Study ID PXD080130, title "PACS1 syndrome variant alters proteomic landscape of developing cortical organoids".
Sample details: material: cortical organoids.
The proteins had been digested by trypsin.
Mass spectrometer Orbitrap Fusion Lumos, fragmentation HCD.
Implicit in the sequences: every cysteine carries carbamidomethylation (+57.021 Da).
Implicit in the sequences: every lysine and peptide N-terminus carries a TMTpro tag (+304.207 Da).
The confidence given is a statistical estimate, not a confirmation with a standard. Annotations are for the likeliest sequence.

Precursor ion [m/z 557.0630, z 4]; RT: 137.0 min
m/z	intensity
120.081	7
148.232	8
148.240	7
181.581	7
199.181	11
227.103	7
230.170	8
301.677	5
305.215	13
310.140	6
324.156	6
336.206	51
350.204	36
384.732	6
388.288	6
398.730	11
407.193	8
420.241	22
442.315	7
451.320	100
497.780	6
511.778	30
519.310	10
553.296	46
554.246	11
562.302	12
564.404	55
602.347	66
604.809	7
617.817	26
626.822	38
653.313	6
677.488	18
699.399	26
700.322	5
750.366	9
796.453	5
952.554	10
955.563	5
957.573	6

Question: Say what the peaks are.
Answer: y1 = 451.320, y2 = 564.404, y3 = 677.488, b1 = 420.241, b2 = 519.310, b3 = 700.322, b3-H3PO4 = 602.347, b4-H3PO4 = 699.399, b5-H3PO4 = 796.453, int PE = 227.103, int PPE = 324.156, int PPETE = 554.246, int PPETEV = 653.313, tag ion = 305.215

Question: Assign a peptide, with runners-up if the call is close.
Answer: DVT(+79.97)PPPETEVVLIK, near certain

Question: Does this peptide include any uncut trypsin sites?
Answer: It has none.

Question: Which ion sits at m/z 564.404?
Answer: The ion y2 accounts for m/z 564.404: the last 2 residues (IK), charge 1+.